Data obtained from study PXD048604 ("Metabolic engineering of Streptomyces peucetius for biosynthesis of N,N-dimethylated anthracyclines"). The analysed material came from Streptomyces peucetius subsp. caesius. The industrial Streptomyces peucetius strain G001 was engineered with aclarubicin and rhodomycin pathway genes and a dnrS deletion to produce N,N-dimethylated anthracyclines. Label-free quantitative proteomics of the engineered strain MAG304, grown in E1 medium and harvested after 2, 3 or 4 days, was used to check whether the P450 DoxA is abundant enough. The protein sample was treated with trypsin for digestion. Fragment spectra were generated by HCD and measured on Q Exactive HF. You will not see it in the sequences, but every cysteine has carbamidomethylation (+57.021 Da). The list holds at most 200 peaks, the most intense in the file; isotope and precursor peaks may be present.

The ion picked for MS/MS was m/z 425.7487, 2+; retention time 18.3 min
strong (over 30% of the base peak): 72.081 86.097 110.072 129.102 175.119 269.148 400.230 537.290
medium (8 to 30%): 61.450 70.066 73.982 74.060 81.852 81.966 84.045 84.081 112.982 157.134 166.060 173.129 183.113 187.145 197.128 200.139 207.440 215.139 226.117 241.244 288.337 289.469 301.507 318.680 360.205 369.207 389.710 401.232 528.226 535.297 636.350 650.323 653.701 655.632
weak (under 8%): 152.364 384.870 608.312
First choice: LTVHPQR
Assignment confidence: 98%
Other contenders: none close
Mods: none
Elemental formula: C37H63N13O10
Monoisotopic mass: 849.4821 Da
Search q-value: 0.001
Protein's organism: Streptomyces peucetius
Ions assigned: [(175.119, "y1+"), (400.230, "y3+"), (537.290, "y4+"), (269.148, "y4++"), (318.680, "y5++"), (369.207, "y6++"), (215.139, "b2+"), (360.205, "y6-H2O++"), (197.128, "b2-H2O+"), (187.145, "a2+"), (226.117, "int PQ"), (70.066, "P immonium"), (72.081, "V immonium"), (74.060, "T immonium"), (84.045, "Q-NH3 immonium"), (86.097, "L/I immonium"), (110.072, "H immonium"), (401.232, "y3+ isotope")]